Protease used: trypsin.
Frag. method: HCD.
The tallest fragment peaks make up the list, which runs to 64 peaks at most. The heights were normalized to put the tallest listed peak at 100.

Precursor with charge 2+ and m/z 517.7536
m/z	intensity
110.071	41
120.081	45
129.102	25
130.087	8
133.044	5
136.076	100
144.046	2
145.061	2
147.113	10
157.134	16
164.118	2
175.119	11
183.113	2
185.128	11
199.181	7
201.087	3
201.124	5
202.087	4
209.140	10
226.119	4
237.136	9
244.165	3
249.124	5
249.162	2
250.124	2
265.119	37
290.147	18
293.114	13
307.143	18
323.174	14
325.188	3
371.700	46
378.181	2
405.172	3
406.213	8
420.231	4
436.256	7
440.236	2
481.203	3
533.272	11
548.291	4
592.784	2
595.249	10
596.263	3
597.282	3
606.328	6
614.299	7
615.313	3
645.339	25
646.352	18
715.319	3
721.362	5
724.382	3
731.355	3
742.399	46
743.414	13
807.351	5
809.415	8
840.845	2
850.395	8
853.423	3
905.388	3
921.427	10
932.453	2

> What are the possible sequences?
YEPPQIC[+57.0215]K
Confidence: 99%

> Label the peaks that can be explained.
mz,ion
147.113,y1
307.143,y2
420.231,y3
548.291,y4
645.339,y5
323.174,y5++
742.399,y6
371.700,y6++
293.114,b2
129.102,y1-H2O
130.087,y1-NH3
853.423,y7-H2O
265.119,a2
226.119,PQ internal
436.256,PPQI internal
133.044,imm C(cam)
136.076,imm Y